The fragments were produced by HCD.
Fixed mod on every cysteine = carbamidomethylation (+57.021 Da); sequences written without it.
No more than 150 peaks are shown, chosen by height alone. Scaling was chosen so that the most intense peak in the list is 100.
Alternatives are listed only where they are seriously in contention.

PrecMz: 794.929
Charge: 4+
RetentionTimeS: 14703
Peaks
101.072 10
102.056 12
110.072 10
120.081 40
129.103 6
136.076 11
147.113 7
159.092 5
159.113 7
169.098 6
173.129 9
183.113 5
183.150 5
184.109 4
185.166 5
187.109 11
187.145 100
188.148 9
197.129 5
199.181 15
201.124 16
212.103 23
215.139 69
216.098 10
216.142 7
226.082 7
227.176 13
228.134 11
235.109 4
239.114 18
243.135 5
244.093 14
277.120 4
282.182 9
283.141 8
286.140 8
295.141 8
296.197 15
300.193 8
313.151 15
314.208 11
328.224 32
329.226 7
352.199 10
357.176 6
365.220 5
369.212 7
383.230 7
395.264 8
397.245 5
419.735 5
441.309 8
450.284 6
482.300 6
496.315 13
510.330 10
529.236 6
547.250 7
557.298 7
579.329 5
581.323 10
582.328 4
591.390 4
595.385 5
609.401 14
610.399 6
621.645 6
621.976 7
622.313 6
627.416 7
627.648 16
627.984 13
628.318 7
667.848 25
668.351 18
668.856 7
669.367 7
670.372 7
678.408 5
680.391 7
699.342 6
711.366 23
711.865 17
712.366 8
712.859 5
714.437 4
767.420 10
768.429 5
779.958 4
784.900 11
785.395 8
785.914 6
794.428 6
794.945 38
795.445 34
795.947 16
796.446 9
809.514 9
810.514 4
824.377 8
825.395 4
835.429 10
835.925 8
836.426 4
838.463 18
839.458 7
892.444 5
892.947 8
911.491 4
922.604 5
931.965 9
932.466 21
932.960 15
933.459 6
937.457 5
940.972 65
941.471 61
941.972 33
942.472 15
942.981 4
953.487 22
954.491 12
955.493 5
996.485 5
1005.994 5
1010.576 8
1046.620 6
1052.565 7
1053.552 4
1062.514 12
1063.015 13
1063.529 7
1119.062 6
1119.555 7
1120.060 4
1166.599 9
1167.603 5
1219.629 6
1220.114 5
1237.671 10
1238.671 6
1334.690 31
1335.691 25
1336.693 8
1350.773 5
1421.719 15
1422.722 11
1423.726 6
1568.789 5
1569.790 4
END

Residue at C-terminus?
K, lysine.

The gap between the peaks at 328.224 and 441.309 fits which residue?
Observed difference: 113.085. Matching residue: leucine or isoleucine (L/I). Residue mass: 113.084.

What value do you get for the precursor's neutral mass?
3175.687 Da, obtained as 4 × (m/z − 1.00728).

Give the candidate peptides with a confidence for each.
TILLSVISLLNEPNTFSPANVDASVMFRK - 0.99

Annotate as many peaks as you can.
a2 187.145, b2 215.139, y17^2 940.972, y17^2+i 941.471, imm(F) 120.081, y17^2+2i 941.972, b3 328.224, y12 1334.690, y12^2 667.848, y12+i 1335.691, y13^2 711.366, internal-PN 212.103, y8 953.487, y17-NH3^2 932.466, y7 838.463, y12^2+i 668.351, y13^2+i 711.865, internal-LS 201.124, y17^3 627.648, y17^2+3i 942.472, internal-PNT 313.151, internal-LLS-H2O 296.197, y13 1421.719, y17-NH3^2+i 932.960, internal-IL-CO 199.181, b6-H2O 609.401, internal-NE 244.093, internal-IL 227.176, y19^2+i 1063.015, y17^3+i 627.984, y8+i 954.491, imm(E) 102.056, y19^2 1062.514, internal-LN 228.134, y13+i 1422.722, y14^2 784.900, internal-SV 187.109, internal-LLS 314.208, internal-NT 216.098, y15^2 835.429, y4 581.323, b5-H2O 510.330, y6 767.420, b8-H2O 809.514, internal-LS-CO 173.129, a2+i 188.148, y17-H2O^2 931.965, y10 1166.599, internal-LSV-H2O 282.182, y12+2i 1336.693, y13^2+2i 712.366, internal-LSV 300.193, y16^2+i 892.947, internal-VDA 286.140, y14^2+i 785.395, internal-PAN 283.141, b4 441.309, internal-PNT-H2O 295.141, y15^2+i 835.925, y7+i 839.458, internal-SV-CO 159.113, y1 147.113, b3+i 329.226, y17^3+2i 628.318, internal-NE-H2O 226.082, internal-PNTFS 547.250, y12^2+2i 668.856, y9 1052.565, b6 627.416, y5 680.391, b2+i 216.142, y20^2+i 1119.555, internal-LNE 357.176, y17-NH3^2+2i 933.459, internal-PA 169.098, y13+2i 1423.726, y1-H2O 129.103, y20^2 1119.062, b6-H2O+i 610.399, y11-H2O 1219.629, y3 450.284, b9-H2O 922.604, y16^2 892.444, y6+i 768.429, internal-LS-H2O 183.113, y10+i 1167.603, y18-H2O^2 996.485, y14 1568.789, y8+2i 955.493, b2-H2O 197.129, y7^2 419.735, y20^2+2i 1120.060, internal-PN-CO 184.109, y4+i 582.328, internal-FS 235.109, y15^2+2i 836.426, b8-H2O+i 810.514, y14+i 1569.790

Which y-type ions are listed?
y1, y3, y4, y5, y6, y7, y8, y9, y10, y12, y13, y14, y15, y16, y17, y19 and y20.